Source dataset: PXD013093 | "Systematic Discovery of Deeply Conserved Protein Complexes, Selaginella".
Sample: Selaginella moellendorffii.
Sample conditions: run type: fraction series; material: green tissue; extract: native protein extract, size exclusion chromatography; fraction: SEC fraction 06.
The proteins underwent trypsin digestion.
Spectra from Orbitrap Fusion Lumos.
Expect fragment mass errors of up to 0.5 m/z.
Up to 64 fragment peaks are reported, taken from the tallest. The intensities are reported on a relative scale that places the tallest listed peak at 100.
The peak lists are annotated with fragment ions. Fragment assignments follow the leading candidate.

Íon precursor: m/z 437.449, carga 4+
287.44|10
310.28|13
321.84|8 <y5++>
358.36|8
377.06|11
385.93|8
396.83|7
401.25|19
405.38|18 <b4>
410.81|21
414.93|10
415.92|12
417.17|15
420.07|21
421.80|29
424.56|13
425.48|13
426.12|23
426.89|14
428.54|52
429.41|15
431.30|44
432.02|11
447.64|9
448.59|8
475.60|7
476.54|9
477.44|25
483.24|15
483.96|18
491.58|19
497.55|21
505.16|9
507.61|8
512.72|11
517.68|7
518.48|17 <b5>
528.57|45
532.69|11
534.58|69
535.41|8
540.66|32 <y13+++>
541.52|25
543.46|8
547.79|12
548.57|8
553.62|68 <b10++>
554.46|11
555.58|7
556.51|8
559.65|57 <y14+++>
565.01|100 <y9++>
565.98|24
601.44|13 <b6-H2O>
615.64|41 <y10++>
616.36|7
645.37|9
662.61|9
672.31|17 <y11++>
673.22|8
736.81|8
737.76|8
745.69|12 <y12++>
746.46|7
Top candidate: AGEM(ox)LTYAHDTQHEK
Conf.: confident, 99%
Molecular formula: C73H111N21O27S
Monoisotopic mass: 1745.7679 Da
Explained intensity: 32%
Backbone bonds with an ion: 7 of 14
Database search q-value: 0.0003
Order taken from the database: Y7-D10, T11-K15